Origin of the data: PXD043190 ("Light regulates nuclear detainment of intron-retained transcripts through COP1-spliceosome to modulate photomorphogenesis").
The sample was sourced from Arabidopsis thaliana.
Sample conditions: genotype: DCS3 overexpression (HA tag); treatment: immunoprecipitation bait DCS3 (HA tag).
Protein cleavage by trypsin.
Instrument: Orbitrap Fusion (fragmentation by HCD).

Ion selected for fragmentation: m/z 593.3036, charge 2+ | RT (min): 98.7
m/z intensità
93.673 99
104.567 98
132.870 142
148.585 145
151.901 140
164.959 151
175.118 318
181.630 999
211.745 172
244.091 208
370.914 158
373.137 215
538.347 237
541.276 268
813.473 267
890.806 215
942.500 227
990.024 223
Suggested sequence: NEEFQHILR, 99%
Modifications: none
Chemical formula: C52H80N16O16
Mass error: -1.0 ppm
Explained intensity: 34%
Backbone bonds with an ion: 4 of 8
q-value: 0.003
Neutral mass: 1184.593 Da
Termini: one end was not made by the enzyme
Residues whose order the peaks leave open: N1-E2, F4-Q5, H6-L8
Annotated peaks:
y1: 175.118
b2: 244.091
b3: 373.137
y4: 538.347
y6: 813.473
y7: 942.500